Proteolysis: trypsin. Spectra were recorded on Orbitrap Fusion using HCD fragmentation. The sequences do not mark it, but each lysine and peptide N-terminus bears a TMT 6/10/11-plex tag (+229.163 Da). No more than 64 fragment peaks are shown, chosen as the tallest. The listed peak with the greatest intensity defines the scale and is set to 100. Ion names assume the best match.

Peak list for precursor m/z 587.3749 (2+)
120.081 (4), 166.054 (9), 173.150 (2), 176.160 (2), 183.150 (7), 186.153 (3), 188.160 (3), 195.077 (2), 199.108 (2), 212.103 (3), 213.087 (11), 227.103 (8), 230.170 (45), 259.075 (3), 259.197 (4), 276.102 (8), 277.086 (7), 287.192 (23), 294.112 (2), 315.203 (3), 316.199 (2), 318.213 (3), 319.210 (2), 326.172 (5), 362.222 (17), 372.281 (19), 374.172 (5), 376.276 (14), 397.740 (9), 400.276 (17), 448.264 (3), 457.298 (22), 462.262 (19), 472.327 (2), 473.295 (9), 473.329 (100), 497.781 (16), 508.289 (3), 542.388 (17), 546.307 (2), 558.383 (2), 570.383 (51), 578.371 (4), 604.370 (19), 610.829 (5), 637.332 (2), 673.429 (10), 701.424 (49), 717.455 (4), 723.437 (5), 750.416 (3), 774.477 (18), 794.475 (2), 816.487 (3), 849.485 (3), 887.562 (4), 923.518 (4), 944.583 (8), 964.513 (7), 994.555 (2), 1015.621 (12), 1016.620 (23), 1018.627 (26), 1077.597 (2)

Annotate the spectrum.
376.276 = y1 | 473.329 = y2 | 604.370 = y3 | 717.455 = y4 | 774.477 = y5 | 887.562 = y6 | 287.192 = b1 | 400.276 = b2 | 457.298 = b3 | 570.383 = b4 | 701.424 = b5 | 259.197 = a1 | 372.281 = a2 | 542.388 = a4 | 673.429 = a5 | 578.371 = parent-H2O^2 | 230.170 = intact tag

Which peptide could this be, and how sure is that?
GIGLMPK [near certain, 99%]

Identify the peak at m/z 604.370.
Ion y3 is the peak at m/z 604.370: the last 3 residues (MPK), charge 1+.

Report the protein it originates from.
Coronin (coro, A0A0B4KEJ7), residues 315 to 321.

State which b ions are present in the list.
b1, b2, b3, b4 and b5.